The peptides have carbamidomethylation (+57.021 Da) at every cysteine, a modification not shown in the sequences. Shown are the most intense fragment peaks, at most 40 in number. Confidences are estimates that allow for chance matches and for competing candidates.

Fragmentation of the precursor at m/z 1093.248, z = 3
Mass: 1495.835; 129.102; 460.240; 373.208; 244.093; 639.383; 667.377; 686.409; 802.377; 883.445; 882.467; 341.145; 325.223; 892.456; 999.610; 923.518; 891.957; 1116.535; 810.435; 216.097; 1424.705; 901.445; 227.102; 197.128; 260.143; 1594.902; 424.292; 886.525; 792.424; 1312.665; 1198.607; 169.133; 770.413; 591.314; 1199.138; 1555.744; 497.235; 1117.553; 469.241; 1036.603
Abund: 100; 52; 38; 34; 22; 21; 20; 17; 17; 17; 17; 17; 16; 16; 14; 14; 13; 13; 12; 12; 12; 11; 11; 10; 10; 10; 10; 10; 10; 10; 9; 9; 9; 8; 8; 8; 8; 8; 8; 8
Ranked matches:
1. NEPVKVNTPGSVSDMKVPENGVLTVLISPEK (confidence 90%)
Modified residues: none | Calculated mass: 3276.7275 Da | Bond coverage: 13 of 30 | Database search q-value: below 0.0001 | Observed mass: 3276.722 Da | Residues whose order the peaks leave open: N1-E2, V4-V6, N7-T8, P9-D14, P18-V22, T24-V25, P29-K31
Peak identities: 129.102 y1-H2O, 169.133 int(PV-CO), 197.128 int(PV), 216.097 a2, 227.102 int(EP), 244.093 b2, 260.143 int(MK), 325.223 int(PVK), 341.145 b3, 373.208 y3, 424.292 int(PVKV), 460.240 y4, 497.235 int(PENGV), 639.383 a6, 667.377 b6, 686.409 y6, 882.467 b8, 883.445 b17-NH3²⁺, 886.525 y8, 891.957 b17²⁺, 892.456 b17²⁺ 13C, 999.610 y9, 1424.705 b14, 1495.835 y14, 1555.744 b15, 1594.902 y15

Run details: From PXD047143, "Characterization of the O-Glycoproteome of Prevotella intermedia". Species of origin: Prevotella intermedia ATCC 25611 = DSM 20706. Conditions of this sample: strain: ATCC 25611. Protease for the digest: trypsin. Acquisition was done on Orbitrap Fusion Lumos.